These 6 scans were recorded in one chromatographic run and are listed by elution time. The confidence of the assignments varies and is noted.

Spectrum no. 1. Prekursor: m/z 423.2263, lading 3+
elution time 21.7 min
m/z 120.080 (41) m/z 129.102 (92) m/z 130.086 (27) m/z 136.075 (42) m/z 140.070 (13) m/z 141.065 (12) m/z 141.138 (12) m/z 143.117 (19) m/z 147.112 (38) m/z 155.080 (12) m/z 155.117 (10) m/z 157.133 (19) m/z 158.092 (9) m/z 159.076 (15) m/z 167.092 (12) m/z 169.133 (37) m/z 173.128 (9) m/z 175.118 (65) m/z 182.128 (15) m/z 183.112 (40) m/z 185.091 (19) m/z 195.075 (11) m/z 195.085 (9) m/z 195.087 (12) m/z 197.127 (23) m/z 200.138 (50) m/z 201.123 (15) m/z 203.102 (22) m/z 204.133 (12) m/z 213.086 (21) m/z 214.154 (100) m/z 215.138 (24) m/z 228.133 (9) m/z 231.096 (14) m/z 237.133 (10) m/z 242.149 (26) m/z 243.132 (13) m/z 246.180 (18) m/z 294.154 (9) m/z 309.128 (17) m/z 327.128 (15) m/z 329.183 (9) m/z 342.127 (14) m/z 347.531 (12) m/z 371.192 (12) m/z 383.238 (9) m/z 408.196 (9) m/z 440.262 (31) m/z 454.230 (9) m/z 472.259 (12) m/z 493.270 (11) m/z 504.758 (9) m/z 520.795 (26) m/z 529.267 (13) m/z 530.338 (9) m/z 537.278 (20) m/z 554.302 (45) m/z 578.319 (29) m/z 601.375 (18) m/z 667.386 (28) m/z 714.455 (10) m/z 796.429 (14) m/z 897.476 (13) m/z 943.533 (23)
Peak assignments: 147.112 = y1 +K | 246.180 = y2 +V | 383.238 = y3 +H | 440.262 = y4 +G | 554.302 = y5 +N | 667.386 = y6 +L | 796.429 = y7 +E | 897.476 = y8 +T | 242.149 = b2 +[+57.0215]-AL | 371.192 = b3 +E | 129.102 = y1-H2O | 130.086 = y1-NH3 | 537.278 = y5-NH3 | 504.758 = y9-H2O 2+ | 454.230 = b4-H2O | 214.154 = a2 | 294.154 = int. GHV | 309.128 = int. NGH | 408.196 = int. NGHV
Peptide call: [+57.0215]-ALETELNGHVK
ID confidence: 70%

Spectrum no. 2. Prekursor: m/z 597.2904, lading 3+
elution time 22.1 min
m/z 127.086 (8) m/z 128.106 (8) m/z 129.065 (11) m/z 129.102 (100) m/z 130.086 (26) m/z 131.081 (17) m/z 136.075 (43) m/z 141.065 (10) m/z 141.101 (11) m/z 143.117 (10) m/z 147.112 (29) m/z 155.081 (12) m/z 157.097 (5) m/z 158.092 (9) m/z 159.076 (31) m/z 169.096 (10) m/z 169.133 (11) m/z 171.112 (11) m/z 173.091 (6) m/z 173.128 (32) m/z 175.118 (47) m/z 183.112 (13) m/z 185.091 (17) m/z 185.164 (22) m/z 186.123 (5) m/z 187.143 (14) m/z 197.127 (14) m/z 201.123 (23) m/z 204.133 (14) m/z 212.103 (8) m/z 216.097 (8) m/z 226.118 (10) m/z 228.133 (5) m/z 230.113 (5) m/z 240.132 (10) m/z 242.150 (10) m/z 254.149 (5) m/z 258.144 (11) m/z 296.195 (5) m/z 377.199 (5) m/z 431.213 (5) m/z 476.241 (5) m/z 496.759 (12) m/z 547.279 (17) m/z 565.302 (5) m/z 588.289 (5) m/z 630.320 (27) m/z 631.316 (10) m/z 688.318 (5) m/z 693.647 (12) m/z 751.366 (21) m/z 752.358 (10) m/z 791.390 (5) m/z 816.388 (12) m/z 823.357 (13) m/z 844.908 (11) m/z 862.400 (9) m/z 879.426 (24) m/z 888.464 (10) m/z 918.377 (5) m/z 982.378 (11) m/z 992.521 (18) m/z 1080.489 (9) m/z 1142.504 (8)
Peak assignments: 147.112 = y1 +K | 377.199 = y3 +TE | 888.464 = y8 | 816.388 = y14 2+ | 844.908 = y15 2+ +G | 159.076 = b2 +TG | 216.097 = b3 +G | 129.102 = y1-H2O | 130.086 = y1-NH3 | 258.144 = y2-H2O | 588.289 = y5-NH3 | 141.065 = b2-H2O | 131.081 = a2
Peptide call: TGGED[+57.0215]RTQPSVDLTEK
ID confidence: 15%
Close rivals: TGGE[+57.0215]DRTQPSVDLTEK - 15%
Too few site-determining ions to place the modification firmly.

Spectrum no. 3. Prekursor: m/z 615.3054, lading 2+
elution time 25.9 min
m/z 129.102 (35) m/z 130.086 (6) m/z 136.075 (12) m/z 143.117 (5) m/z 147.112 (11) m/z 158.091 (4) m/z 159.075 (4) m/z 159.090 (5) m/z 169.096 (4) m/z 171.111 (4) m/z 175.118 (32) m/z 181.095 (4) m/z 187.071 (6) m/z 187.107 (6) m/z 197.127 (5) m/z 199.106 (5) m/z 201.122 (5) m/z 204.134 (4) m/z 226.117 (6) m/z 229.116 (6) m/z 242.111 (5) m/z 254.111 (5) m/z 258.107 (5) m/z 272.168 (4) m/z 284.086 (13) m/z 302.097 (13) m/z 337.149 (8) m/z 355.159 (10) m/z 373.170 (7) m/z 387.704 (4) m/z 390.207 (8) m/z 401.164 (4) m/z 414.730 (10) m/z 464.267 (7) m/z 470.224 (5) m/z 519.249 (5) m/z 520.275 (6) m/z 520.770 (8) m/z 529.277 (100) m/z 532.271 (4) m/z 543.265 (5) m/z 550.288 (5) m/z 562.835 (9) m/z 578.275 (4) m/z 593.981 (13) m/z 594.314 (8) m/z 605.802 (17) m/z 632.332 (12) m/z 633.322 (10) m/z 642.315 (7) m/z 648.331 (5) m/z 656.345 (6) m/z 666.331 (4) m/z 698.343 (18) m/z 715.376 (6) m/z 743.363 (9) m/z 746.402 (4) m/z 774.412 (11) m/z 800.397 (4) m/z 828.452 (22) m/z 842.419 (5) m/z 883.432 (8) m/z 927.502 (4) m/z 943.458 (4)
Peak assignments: 175.118 = y1 +R | 532.271 = y4 +VEE | 633.322 = y5 +T | 746.402 = y6 +L | 226.117 = b2 +QP | 355.159 = b3 +Q[+0.9840] | 698.343 = b6 +ELT | 158.091 = y1-NH3 | 337.149 = b3-H2O
Peptide call: QPQ[+0.9840]ELTVEER
ID confidence: 75%
Close rivals: Q[+0.9840]PQELTVEER - 25%
Too few site-determining ions to place the modification firmly.

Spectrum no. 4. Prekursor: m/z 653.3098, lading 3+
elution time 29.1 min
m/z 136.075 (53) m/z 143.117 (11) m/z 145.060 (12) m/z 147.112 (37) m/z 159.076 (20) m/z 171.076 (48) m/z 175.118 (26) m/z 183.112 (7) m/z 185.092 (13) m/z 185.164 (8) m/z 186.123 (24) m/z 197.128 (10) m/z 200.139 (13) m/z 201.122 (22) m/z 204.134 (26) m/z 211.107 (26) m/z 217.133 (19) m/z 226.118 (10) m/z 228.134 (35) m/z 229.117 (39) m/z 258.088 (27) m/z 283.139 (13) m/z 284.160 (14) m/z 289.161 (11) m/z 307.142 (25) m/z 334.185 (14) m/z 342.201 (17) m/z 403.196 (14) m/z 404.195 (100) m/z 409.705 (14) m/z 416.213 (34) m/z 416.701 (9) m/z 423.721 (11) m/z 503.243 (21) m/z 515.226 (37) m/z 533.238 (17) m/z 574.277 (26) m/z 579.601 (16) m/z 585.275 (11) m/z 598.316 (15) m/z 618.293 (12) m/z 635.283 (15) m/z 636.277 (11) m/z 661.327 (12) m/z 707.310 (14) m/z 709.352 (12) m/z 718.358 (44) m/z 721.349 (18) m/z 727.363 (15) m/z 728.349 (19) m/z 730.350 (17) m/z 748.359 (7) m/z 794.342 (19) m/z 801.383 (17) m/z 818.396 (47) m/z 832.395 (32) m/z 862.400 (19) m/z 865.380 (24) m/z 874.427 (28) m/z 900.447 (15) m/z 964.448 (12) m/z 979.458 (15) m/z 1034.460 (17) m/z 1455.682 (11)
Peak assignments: 147.112 = y1 +K | 307.142 = y2 +C[+57.0215] | 404.195 = y3 +P | 533.238 = y4 +E | 661.327 = y5 +K | 718.358 = y6 +G | 416.701 = y7 2+ +N | 1455.682 = y12 | 728.349 = y12 2+ | 228.134 = b2 +VQ | 832.395 = b7 | 979.458 = b8 +F | 515.226 = y4-H2O | 211.107 = b2-NH3 | 200.139 = a2
Peptide call: VQSM[+57.0215]LSEFFNGKEPC[+57.0215]K
ID confidence: 65%
Close rivals: [+57.0215]-VQSMLSEFFNGKEPC[+57.0215]K - 5%
Too few site-determining ions to place the modification firmly.

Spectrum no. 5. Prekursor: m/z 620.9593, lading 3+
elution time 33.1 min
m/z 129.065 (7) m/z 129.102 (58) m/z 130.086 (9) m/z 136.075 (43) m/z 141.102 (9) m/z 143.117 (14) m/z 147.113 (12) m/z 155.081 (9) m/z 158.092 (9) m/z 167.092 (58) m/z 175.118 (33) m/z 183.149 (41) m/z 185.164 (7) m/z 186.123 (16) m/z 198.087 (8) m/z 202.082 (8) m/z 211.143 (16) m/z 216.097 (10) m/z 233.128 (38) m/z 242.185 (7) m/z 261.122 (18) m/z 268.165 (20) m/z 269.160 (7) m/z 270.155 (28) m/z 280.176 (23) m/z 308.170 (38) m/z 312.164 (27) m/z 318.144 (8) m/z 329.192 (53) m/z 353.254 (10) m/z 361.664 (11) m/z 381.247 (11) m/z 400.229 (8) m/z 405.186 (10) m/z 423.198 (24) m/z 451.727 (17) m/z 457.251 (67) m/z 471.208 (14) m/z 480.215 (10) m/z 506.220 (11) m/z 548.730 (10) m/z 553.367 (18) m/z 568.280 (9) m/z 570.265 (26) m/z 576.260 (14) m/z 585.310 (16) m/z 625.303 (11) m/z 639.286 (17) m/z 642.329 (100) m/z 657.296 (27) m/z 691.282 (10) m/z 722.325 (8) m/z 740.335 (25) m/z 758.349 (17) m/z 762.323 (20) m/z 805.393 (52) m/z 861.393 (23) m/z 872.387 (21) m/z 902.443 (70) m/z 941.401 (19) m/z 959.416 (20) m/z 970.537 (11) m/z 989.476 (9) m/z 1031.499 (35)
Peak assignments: 175.118 = y1 +R | 329.192 = y3 +PG | 400.229 = y4 +A | 457.251 = y5 +G | 585.310 = y6 +Q | 642.329 = y7 +G | 805.393 = y8 +Y | 902.443 = y9 +P | 451.727 = y9 2+ | 989.476 = y10 +S | 308.170 = b2 +H[+57.0215]I | 423.198 = b3 +D | 570.265 = b4 +F | 657.296 = b5 +S | 758.349 = b6 +T | 872.387 = b7 +N | 959.416 = b8 +S | 480.215 = b8 2+ | 158.092 = y1-NH3 | 312.164 = y3-NH3 | 568.280 = y6-NH3 | 625.303 = y7-NH3 | 405.186 = b3-H2O | 639.286 = b5-H2O | 740.335 = b6-H2O | 941.401 = b8-H2O | 471.208 = b8-H2O 2+ | 167.092 = a1 | 280.176 = a2 | 129.065 = int. GA | 155.081 = int. PG | 198.087 = int. TN-H2O | 202.082 = int. NS | 216.097 = int. TN | 233.128 = int. PY-CO | 261.122 = int. PY | 318.144 = int. PYG | 136.075 = immonium Y
Peptide call: H[+57.0215]IDFSTNSPYGQGAPGR
ID confidence: 50%
Close rivals: [+57.0215]-HIDFSTNSPYGQGAPGR - 20%
Too few site-determining ions to place the modification firmly.

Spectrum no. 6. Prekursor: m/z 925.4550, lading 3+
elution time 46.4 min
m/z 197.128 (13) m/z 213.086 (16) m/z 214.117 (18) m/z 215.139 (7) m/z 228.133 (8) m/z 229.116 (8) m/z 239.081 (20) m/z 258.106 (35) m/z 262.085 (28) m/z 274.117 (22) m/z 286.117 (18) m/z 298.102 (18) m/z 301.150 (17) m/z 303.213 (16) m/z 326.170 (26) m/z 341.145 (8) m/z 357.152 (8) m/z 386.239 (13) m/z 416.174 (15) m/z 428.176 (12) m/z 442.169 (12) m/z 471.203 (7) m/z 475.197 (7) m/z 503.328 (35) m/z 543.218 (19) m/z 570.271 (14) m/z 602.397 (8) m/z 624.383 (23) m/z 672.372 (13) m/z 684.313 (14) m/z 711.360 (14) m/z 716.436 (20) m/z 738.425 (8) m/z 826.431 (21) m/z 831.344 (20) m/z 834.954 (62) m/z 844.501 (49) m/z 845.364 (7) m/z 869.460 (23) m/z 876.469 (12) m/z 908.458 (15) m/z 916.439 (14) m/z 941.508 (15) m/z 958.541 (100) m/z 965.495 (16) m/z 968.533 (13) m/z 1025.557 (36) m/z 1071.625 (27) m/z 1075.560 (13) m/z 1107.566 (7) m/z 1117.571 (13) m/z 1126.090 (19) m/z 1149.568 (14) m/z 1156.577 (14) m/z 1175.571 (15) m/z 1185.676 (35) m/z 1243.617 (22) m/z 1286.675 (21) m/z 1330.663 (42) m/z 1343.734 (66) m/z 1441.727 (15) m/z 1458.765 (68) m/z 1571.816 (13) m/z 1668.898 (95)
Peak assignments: 303.213 = y2 +KR | 503.328 = y4 +SI | 602.397 = y5 +V | 716.436 = y6 +N | 844.501 = y8 +GA | 958.541 = y9 +N | 1071.625 = y10 +I | 1185.676 = y11 +N | 1343.734 = y13 +GT | 672.372 = y13 2+ | 1458.765 = y14 +D | 1668.898 = y16 +PI | 834.954 = y16 2+ | 965.495 = y18 2+ +NM[+15.9949] | 1107.566 = y21 2+ +ANV | 258.106 = b3 +DAA | 941.508 = y9-NH3 | 1441.727 = y14-NH3 | 826.431 = y16-NH3 2+ | 1075.560 = y21-CH4SO 2+ | 1149.568 = y22-NH3 2+ | 442.169 = b4-H2O | 543.218 = b5-H2O | 214.117 = int. NV | 228.133 = int. NI | 229.116 = int. ID | 262.085 = int. NM[+15.9949] | 274.117 = int. AW[+15.9949] | 301.150 = int. NVS | 326.170 = int. PID | 357.152 = int. NGAN | 475.197 = int. NVNM[+15.9949]
Peptide call: DAAW[+15.9949]TANVNM[+15.9949]PIDGTNINGANVSIKR
ID confidence: 75%

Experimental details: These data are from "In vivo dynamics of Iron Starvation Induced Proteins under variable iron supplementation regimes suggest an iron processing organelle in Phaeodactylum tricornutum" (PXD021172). Organism(s): Phaeodactylum tricornutum. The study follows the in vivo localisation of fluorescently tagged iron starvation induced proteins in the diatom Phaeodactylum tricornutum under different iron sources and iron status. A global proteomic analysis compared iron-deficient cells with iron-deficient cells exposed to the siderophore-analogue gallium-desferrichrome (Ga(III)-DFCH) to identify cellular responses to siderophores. Sample details: material: cells. Proteolysis: trypsin. Measured on Q Exactive Plus.